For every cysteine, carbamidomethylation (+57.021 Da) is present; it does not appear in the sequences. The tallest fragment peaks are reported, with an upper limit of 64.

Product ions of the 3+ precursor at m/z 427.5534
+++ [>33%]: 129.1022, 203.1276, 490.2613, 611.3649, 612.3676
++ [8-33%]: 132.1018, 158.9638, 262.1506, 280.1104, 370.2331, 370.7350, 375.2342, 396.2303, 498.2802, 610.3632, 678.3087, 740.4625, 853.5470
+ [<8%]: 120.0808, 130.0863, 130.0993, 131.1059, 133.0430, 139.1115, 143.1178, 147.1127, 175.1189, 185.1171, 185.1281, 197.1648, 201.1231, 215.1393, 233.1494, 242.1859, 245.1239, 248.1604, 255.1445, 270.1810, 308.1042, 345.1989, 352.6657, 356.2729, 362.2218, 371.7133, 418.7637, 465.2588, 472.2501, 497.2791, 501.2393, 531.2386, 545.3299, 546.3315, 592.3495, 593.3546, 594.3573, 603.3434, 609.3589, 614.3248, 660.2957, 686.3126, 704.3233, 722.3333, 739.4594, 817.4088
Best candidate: FKEDTGIDLSR
Conf.: 99%
Chemical formula: C55H89N15O20 | Matched intensity: 16% | Stretches of unproven order: F1-G6
Annotation:
m/z 175.1189: y1
m/z 262.1506: y2
m/z 375.2342: y3
m/z 490.2613: y4
m/z 603.3434: y5
m/z 678.3087: b6
m/z 245.1239: y2-NH3
m/z 472.2501: y4-H2O
m/z 660.2957: b6-H2O
m/z 120.0808: F immonium

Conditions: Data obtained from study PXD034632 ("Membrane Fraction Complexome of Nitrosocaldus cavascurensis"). Sample source (organism): Candidatus Nitrosocaldus cavascurensis. Sample details: material: cell membrane fraction; medium: freshwater medium with 1 mM ammonium chloride and 1 mM pyruvate; setting: bioreactor batch culture at 68 °C, pH 7.0; extract: n-dodecyl-beta-D-maltoside solubilized membrane proteins, blue-native PAGE gel bands. Peptides were produced with trypsin as the protease. Run on Q Exactive HF. Multiply charged fragments may be listed at their singly charged m/z, since the data were charge-deconvoluted.